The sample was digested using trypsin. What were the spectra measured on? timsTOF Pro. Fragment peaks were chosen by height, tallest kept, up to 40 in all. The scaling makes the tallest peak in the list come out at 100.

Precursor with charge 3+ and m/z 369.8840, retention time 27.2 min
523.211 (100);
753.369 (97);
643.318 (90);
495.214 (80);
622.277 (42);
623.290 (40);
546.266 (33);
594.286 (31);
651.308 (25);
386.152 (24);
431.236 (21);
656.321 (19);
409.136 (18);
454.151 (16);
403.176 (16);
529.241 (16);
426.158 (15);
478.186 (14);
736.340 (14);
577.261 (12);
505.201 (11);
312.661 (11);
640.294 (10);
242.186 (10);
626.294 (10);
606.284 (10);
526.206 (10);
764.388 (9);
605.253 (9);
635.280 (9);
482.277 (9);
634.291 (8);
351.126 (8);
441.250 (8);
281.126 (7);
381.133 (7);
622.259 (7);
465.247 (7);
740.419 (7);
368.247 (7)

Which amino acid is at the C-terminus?
Leucine or isoleucine, L/I.

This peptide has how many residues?
Its length is 9 residues.

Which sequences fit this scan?
IIKPC[Propionamide]NHVL (99%)

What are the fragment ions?
y4 at 482.277, y5 at 656.321, y6 at 753.369, b6 at 740.419, y4-17 at 465.247, y6-17 at 736.340

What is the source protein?
Glutamate dehydrogenase 2, mitochondrial (GLUD2, P49448), residues 108 to 116 (shared; other genes: 1).

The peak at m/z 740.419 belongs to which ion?
Ion: b6. m/z: 740.419. Corresponds to the first 6 residues (IIKPCN), charge 1+.

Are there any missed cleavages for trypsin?
No missed cleavages.

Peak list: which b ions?
b6.